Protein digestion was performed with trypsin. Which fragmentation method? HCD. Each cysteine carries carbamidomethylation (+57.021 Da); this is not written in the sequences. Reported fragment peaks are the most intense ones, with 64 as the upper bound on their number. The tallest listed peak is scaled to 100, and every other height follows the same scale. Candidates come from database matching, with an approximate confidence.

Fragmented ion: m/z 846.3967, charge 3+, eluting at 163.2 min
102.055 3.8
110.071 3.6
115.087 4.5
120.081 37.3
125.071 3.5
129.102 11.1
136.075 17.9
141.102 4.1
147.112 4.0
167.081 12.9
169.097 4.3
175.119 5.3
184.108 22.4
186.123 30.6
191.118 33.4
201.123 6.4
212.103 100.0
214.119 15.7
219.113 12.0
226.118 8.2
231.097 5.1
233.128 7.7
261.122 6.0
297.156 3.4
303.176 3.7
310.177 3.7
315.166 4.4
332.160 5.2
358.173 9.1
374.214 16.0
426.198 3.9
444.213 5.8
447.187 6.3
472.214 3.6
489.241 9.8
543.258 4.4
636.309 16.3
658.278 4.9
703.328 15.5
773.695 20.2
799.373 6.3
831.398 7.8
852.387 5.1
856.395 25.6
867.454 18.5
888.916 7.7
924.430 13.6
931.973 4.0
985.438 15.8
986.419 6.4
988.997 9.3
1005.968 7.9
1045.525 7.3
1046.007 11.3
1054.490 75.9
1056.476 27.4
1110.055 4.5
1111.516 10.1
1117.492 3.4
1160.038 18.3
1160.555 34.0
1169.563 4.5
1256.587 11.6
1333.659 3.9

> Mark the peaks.
- 102.055: Imm-E
- 120.081: Imm-F
- 136.075: Imm-Y
- 175.119: y1
- 184.108: internal PN-28
- 191.118: a2
- 201.123: internal SL
- 212.103: internal PN
- 219.113: b2
- 233.128: internal PY-28
- 261.122: internal PY
- 303.176: y3
- 332.160: internal PYA
- 374.214: y4
- 447.187: internal PYAD
- 472.214: y5-17
- 489.241: y5
- 543.258: internal PNPYA
- 636.309: y6
- 658.278: internal PNPYAD
- 773.695: y21(3+)
- 799.373: y7
- 831.398: y15(2+)
- 856.395: y8
- 888.916: y16(2+)
- 924.430: y17(2+)
- 985.438: y9
- 1005.968: y18(2+)
- 1054.490: y19(2+)
- 1056.476: y10
- 1111.516: y20(2+)
- 1160.038: y21(2+)
- 1169.563: y11
- 1256.587: y12

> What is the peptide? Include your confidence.
AFPNPYADYNKSLAEGYFDAAGR, probability 0.99